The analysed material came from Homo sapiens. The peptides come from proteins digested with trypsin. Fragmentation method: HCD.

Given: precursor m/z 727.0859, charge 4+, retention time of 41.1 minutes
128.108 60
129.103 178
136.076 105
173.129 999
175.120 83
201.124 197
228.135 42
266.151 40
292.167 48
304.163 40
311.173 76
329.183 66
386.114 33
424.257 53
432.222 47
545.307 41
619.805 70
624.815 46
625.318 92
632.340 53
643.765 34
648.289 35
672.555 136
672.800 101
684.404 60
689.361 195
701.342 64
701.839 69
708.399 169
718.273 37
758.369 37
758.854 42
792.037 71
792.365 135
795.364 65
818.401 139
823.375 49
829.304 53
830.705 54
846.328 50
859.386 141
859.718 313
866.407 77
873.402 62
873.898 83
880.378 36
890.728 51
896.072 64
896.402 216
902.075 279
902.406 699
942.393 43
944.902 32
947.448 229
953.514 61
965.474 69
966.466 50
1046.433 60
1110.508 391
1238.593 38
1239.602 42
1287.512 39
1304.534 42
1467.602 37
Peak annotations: 175.120 (y1 +R), 304.163 (y2 +E), 432.222 (y3 +Q), 545.307 (y4 +L), 632.340 (y5 +S), 689.361 (y6 +G), 818.401 (y7 +E), 947.448 (y8 +E), 1110.508 (y9 +Y), 619.805 (y10²⁺ +K), 701.342 (y11²⁺ +Y), 758.854 (y12²⁺ +N(+0.98)), 823.375 (y13²⁺ +E), 873.898 (y14²⁺ +T), 792.365 (y19³⁺), 830.705 (y20³⁺ +D), 859.718 (y21³⁺ +S), 902.406 (y22³⁺ +Q), 201.124 (b2 +SI), 329.183 (b3 +Q), 311.173 (b3-H2O), 173.129 (a2), 292.167 (internal-YK), 136.076 (immonium Y), 701.839 (y11²⁺ iso1)
Possible identities:
#1 SIQSDERDDITEN(+0.98)YKYEEGSLQER	0.99
Backbone bonds with an ion: 18 of 23; Source protein: Protein-glutamine gamma-glutamyltransferase 5 (TGM5, O43548); Species: Homo sapiens